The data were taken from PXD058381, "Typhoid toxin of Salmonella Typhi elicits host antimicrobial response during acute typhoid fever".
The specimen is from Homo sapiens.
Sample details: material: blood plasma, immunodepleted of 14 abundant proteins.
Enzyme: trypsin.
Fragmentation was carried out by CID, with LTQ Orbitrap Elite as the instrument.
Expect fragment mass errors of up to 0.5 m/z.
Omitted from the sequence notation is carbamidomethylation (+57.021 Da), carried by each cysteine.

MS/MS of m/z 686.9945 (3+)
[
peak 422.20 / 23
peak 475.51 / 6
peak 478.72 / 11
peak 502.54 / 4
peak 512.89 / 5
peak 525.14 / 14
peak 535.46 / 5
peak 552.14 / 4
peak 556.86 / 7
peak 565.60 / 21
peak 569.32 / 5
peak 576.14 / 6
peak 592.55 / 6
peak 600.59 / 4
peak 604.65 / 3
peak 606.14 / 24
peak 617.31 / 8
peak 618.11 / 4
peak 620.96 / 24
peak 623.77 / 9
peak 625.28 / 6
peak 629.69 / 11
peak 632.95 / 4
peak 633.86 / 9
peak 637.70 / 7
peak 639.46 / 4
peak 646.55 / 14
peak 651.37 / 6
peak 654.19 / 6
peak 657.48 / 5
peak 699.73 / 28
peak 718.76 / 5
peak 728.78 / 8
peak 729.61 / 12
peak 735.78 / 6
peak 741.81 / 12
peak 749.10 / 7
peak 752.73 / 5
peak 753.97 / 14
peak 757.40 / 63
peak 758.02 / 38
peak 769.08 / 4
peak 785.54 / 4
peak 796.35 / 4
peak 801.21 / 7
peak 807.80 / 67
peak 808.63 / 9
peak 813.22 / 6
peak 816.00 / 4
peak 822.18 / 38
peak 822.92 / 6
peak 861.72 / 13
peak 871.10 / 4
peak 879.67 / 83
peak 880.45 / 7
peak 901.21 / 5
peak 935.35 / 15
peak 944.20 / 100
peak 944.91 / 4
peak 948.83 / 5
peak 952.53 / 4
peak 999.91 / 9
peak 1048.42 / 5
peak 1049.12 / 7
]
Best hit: ATEDEGSEQK[+27.9949]IPEATNRR - highly likely
Molecular formula: C82H135N27O35
Calculated monoisotopic mass: 2057.9614 Da
Precursor error: +0.1 ppm
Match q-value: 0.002
Protein match: Antithrombin-III (SERPINC1, P01008)
Observed mass: 2057.962 Da
Order not fixed by the main ion series: A1-T2, E5-G6, S7-E8, P12-E13, A14-T15, N16-R18
What each peak is: 944.20 y16^2, 879.67 y15^2, 807.80 b15^2, 757.40 y13^2 or b14^2, 822.18 y14^2, 620.96 y10^2, 422.20 y7^2, 478.72 y8^2, 728.78 y12^2, 617.31 y5, 556.86 y9^2, 618.11 y5 isotope